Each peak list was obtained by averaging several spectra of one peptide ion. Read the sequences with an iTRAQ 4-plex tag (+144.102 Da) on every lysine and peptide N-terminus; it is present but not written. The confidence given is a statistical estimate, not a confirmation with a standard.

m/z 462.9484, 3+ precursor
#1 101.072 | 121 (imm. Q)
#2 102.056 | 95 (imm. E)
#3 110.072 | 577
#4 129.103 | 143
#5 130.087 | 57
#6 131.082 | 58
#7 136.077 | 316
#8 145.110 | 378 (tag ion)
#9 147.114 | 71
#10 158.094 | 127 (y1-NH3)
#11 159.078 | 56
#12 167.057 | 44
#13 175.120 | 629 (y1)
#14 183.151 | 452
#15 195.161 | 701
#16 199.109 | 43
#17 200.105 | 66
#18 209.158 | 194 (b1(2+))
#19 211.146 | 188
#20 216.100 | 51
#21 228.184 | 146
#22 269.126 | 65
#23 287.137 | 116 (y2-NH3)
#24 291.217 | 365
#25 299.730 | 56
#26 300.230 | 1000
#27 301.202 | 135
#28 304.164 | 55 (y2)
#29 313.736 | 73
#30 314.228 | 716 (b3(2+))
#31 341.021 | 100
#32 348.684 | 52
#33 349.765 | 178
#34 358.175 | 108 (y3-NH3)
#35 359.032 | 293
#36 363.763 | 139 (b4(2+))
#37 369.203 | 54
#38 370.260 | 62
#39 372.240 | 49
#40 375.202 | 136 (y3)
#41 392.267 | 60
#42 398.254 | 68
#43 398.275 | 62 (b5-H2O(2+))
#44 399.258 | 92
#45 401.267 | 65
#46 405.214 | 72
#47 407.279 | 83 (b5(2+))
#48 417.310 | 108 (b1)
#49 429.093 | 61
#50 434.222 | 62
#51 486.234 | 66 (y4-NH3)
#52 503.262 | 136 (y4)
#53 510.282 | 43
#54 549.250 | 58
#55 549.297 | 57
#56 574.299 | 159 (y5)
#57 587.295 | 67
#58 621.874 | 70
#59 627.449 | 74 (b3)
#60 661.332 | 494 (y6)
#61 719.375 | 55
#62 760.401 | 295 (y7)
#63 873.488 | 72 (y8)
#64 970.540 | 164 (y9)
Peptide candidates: {"KPIVSAQAER": "99%"}
Elemental formula: C55[13C]6H107N17[15N]2O17; Monoisotopic mass: 1385.8234 Da; Bonds covered: 9 of 9; Residues whose order the peaks leave open: none

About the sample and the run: The analysed material came from Plasmodium falciparum. Method used for fragmentation: HCD.